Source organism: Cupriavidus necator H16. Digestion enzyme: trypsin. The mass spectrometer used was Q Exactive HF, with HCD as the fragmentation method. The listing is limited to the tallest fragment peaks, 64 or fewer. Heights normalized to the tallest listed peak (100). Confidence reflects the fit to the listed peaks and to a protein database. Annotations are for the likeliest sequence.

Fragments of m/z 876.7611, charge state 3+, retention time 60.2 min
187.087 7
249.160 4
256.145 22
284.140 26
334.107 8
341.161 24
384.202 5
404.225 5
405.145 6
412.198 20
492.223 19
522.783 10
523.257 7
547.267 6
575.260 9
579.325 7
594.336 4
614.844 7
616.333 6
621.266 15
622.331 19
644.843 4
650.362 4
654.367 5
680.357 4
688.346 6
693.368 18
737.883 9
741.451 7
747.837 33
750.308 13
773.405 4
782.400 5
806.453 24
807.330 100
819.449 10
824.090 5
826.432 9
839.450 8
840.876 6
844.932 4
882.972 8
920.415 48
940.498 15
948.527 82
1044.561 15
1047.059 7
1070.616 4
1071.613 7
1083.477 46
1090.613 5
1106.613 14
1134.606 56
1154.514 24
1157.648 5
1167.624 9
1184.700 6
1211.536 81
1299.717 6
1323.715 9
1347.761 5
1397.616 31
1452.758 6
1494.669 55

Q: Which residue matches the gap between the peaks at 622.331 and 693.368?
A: The gap is 71.037, which matches alanine (A), residue mass 71.037.

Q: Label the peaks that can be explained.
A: 256.15 int WP-CO; 284.14 int WP; 341.16 int PWG; 412.20 int PWGA; 492.22 y4; 575.26 int PWGAY; 594.34 a6; 616.33 b12++; 621.27 y5; 622.33 b6; 688.35 int PWGAYL; 693.37 b7; 737.88 b14++; 747.84 y13++; 750.31 y6; 773.41 b15++; 806.45 b8; 807.33 y7; 840.88 y14++; 920.42 y8; 948.53 b10; 1083.48 y9; 1106.61 a11; 1134.61 b11; 1154.51 y10; 1211.54 y11; 1397.62 y12; 1494.67 y13

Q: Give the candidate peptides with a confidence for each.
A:
* GNTIHVAIAAWPWGAYLGEEGMER [near certain, 99%]
Apparently also in the isolation window: DM(+15.99)AAYIESLPGDLVLK (2+), giving 334.11 b3; 405.15 b4; 741.45 y7; 1070.62 y10